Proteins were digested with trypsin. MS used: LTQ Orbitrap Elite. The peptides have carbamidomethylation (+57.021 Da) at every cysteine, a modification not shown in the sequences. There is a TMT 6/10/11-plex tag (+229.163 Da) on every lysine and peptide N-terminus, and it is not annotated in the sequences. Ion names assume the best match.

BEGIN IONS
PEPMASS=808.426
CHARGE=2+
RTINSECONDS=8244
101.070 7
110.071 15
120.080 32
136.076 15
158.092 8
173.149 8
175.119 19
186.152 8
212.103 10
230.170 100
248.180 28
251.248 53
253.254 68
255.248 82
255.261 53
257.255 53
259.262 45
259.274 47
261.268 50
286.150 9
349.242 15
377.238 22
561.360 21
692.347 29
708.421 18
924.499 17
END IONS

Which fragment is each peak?
intact tag 230.170
imm. F 120.080
y5 692.347
b1 377.238
b3 561.360
y1 175.119
b4 708.421
b6 924.499
a1 349.242
y2-NH3 286.150
y1-NH3 158.092
imm. Q 101.070

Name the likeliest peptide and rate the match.
FIAFTDNQFQR, 0.99

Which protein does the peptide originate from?
Metalloendopeptidase OMA1, mitochondrial (MGAL_10B090381, A0A8B6EQZ7), residues 160 to 170.

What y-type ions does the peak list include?
y1 and y5.

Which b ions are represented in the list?
b1, b3, b4 and b6.

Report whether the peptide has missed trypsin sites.
Missed sites: 0.